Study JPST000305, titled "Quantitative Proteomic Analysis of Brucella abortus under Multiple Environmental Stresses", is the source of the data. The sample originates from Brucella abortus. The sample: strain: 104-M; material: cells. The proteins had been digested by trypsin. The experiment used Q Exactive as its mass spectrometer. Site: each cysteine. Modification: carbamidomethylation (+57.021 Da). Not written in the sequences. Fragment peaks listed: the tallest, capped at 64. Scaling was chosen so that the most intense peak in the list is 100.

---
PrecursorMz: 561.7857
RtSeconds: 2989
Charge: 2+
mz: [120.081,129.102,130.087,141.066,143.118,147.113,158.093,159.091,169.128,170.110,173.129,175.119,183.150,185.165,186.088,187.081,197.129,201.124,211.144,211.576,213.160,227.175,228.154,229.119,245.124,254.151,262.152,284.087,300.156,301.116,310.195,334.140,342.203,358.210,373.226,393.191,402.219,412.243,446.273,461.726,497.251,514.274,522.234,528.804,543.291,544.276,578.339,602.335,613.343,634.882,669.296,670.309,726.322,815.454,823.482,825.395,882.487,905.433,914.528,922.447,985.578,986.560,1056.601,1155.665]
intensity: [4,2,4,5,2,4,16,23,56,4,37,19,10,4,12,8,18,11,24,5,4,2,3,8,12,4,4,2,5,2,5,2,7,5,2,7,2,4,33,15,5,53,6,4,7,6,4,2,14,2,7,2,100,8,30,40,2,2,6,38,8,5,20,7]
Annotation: y1+ +R 175.119, y2+ +S 262.152, y3+ +M 393.191, y4+ +E 522.234, y5+ +F 669.296, y6+ +G 726.322, y7+ +V 825.395, y8+ +P 922.447, y8++ 461.726, b2+ +SL 201.124, y1-NH3+ 158.093, y2-NH3+ 245.124, a2+ 173.129, internal LP-CO 183.150, internal PV 197.129, internal LP 211.144, internal PVG 254.151, internal GFE 334.140, imm. F 120.081
Plausible peptides:
- SLPVGFEMSR (99%)
Monoisotopic mass: 1121.5539 Da
Error: +2.6 ppm
Backbone bonds with an ion: 8 of 9
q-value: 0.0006
Residues the ladder does not order: S1-L2